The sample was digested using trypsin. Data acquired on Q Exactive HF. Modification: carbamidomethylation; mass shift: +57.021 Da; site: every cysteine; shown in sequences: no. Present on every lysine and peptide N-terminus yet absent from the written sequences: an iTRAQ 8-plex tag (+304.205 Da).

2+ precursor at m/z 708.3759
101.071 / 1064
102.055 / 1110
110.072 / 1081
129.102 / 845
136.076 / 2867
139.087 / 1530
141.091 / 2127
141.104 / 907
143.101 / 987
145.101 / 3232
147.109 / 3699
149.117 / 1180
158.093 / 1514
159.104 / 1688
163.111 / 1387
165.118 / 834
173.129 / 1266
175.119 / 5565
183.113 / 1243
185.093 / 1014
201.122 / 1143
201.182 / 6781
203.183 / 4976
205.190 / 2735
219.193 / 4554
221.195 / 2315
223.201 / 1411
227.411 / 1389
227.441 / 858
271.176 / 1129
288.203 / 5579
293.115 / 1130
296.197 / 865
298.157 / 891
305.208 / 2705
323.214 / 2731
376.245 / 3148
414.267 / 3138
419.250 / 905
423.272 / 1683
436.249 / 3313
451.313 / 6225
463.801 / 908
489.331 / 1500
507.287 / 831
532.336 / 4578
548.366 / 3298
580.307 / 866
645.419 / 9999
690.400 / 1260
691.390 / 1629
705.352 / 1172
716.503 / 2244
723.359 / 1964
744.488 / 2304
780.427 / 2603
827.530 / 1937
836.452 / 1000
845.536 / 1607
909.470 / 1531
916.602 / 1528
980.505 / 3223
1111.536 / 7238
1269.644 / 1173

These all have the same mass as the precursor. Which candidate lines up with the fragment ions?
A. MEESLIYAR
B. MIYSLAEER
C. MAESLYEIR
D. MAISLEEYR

Option C: MAESLYEIR. Matched b and y ion counts: 3 for A, 3 for B, 10 for C and 5 for D.

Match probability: 99%
Peak assignments:
m/z 102.055: immonium E
m/z 136.076: immonium Y
m/z 158.093: y1-NH3
m/z 175.119: y1
m/z 271.176: y2-NH3
m/z 288.203: y2
m/z 436.249: b1
m/z 507.287: b2
m/z 580.307: y4
m/z 705.352: b4-H2O
m/z 723.359: b4
m/z 780.427: y6
m/z 836.452: b5
m/z 909.470: y7
m/z 980.505: y8